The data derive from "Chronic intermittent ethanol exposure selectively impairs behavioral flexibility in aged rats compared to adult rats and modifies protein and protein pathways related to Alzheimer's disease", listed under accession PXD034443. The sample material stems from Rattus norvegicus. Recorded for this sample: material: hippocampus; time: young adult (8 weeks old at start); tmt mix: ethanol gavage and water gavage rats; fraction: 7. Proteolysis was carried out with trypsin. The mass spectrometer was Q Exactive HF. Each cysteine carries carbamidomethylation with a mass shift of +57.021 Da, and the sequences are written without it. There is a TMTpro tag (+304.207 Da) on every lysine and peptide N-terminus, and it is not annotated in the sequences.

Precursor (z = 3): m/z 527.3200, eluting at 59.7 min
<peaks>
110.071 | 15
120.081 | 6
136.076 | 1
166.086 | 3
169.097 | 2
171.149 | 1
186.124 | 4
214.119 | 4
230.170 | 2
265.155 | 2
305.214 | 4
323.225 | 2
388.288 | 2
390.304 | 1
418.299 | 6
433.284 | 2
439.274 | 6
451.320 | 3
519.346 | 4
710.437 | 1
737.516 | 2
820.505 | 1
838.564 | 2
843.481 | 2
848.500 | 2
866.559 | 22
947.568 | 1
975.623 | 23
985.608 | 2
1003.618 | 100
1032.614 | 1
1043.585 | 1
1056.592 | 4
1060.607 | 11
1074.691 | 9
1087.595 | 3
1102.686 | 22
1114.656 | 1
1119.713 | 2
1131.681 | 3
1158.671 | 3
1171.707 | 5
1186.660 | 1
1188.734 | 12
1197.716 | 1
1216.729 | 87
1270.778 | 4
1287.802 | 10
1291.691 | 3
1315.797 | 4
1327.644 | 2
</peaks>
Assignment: KEHVNVVF 99%
Elemental formula: C61[13C]14H120N14[15N]4O18; Theoretical neutral mass: 1578.9379 Da; Precursor mass error: +0.2 ppm; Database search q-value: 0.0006; Precursor neutral mass: 1578.938 Da; Cleavage: one end was not made by the enzyme; Order not shown by the fragments: none
Assigned peaks: [(166.086, "y1"), (265.155, "y2"), (737.516, "b1"), (866.559, "b2"), (1003.618, "b3"), (1102.686, "b4"), (1216.729, "b5"), (1315.797, "b6"), (985.608, "b3-H2O"), (838.564, "a2"), (975.623, "a3"), (1074.691, "a4"), (1188.734, "a5"), (1287.802, "a6"), (186.124, "int(VN-CO)"), (214.119, "int(VN)"), (110.071, "immonium H"), (120.081, "immonium F"), (305.214, "cleaved tag")]